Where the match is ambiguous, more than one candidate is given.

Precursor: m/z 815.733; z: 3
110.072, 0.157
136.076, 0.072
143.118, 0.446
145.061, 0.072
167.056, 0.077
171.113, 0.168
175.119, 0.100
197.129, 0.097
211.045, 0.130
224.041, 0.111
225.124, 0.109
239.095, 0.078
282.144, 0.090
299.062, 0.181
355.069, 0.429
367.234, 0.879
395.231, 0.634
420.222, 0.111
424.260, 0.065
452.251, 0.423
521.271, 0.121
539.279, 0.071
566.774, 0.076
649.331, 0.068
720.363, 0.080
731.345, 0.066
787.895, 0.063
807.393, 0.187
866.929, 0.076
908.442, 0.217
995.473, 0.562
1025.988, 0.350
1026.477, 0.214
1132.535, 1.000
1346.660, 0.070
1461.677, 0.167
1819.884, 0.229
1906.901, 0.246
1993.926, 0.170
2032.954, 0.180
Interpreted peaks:
y1 175.119
y4 420.222
y6 649.331
y7 720.363
y8 807.393
y9 908.442
y10 995.473
y11 1132.535
y11++ 566.774
y13 1346.660
y14 1461.677
y14++ 731.345
y15++ 787.895
y17++ 866.929
y18 1819.884
y19 1906.901
y20 1993.926
y21++ 1025.988
b2 225.124
b3 282.144
b4 395.231
b5 452.251
b6 539.279
y21-H2O 2032.954
b6-H2O 521.271
a2 197.129
a4 367.234
int. IG-CO 143.118
int. GS 145.061
int. IG 171.113
immonium H 110.072
Putative peptide: [-17.0265]-QIGLGSSSGTIDTIHSTSATQSTGR
ID confidence: high, 99%
Next best: none
Modified residues: cyclisation to pyroglutamate on the N-terminus
Protein: Flagellar basal-body rod protein FlgG (flgG, P23446)
Stretches of unproven order: Q1-I2, G9-T10, T13-I14, T20-Q21, S22-G24

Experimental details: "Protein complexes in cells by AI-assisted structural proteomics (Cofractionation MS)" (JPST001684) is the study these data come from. Organism of origin: Bacillus subtilis subsp. subtilis str. 168. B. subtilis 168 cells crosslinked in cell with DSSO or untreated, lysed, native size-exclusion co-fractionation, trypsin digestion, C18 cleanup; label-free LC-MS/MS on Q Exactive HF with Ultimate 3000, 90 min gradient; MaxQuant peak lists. The sample: strain: 168. The digesting enzyme was trypsin.